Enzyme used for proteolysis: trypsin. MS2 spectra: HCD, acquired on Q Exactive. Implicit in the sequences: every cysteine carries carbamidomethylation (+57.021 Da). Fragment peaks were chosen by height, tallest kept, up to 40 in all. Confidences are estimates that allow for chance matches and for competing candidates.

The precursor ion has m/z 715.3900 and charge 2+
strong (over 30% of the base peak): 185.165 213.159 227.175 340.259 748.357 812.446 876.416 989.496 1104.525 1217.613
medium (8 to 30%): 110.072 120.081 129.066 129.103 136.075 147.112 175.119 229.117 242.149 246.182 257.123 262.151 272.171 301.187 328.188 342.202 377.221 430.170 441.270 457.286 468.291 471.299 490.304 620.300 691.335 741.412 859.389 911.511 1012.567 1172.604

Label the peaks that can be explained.
129.066  int GA
175.119  y1
185.165  a2
213.159  b2
229.117  int ID
242.149  int LQ
257.123  int QGA
262.151  y2
328.188  int VID
342.202  int IDL
441.270  b4
620.300  y5
691.335  y6
748.357  y7
859.389  y8-NH3
876.416  y8
989.496  y9
1104.525  y10
1217.613  y11

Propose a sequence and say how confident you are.
- IVIDLQGAQTESR: 0.99

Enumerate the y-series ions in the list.
y1, y2, y5, y6, y7, y8, y9, y10 and y11.

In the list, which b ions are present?
b2 and b4.

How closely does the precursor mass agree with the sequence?
+5.7 ppm, based on a calculated m/z of 715.3859.

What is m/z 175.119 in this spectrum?
That peak, m/z 175.119, is y1: the last residue (R), charge 1+.